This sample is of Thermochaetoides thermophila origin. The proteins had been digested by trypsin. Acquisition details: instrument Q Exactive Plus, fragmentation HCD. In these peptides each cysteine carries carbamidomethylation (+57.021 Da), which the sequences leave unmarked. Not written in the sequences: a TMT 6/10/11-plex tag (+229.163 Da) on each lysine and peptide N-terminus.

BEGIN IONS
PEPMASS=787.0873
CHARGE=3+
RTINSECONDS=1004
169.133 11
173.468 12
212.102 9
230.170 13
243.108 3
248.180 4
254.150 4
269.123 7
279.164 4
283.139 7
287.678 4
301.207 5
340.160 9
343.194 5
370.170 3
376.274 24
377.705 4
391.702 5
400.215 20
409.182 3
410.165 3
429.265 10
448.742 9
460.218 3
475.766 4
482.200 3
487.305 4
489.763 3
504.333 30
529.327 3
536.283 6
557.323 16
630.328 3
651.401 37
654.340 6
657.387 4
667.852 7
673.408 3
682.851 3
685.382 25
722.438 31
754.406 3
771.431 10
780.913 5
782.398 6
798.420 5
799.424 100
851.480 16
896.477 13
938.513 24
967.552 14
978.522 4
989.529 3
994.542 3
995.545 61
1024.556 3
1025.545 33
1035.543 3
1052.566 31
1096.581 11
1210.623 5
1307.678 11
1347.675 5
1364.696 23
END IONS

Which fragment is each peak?
212.102 = internal NP, 230.170 = tag ion, 243.108 = internal QN, 254.150 = internal PVG, 269.123 = internal GPN, 283.139 = internal PNA, 301.207 = b1, 340.160 = internal QNP, 370.170 = internal PNAS, 376.274 = y1, 429.265 = b2, 487.305 = y2-NH3, 504.333 = y2, 529.327 = a3, 536.283 = internal PVGPNA, 557.323 = b3, 651.401 = y3, 654.340 = y10^2, 657.387 = a4, 682.851 = y11^2, 685.382 = b4, 722.438 = y4, 771.431 = a5, 780.913 = y13^2, 782.398 = b5-NH3, 799.424 = b5, 851.480 = y5, 896.477 = b6, 938.513 = y6, 967.552 = a7, 978.522 = b7-NH3, 995.545 = b7, 1025.545 = y7, 1035.543 = b8-NH3, 1052.566 = b8, 1096.581 = y8, 1210.623 = y9, 1307.678 = y10, 1347.675 = y11-NH3, 1364.696 = y11

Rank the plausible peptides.
AQQQNPVGPNASSEAFQK
Reliability: 0.99

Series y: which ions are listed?
y1, y2, y3, y4, y5, y6, y7, y8, y9, y10, y11 and y13.

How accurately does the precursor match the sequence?
The computed m/z is 787.0851; the error is therefore +2.8 ppm.